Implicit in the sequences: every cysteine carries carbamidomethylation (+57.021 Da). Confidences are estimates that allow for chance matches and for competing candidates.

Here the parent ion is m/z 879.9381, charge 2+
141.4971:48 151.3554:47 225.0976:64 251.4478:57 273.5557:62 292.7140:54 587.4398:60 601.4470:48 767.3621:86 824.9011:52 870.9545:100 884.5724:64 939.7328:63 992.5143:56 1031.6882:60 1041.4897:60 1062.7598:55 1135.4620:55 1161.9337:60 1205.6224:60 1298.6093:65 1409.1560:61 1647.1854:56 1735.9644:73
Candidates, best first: {"HSSLENVLCETSLAAK": "possible"}
Neutral mass: 1757.862 Da
Identified fragments: 225.0976 b2, 767.3621 b7, 992.5143 y9, 1205.6224 y11

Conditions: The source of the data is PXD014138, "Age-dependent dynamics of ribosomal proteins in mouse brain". This sample is of Mus musculus origin. The sample: strain: CD-1 IGS. The protease here was trypsin. Acquired on Orbitrap Fusion.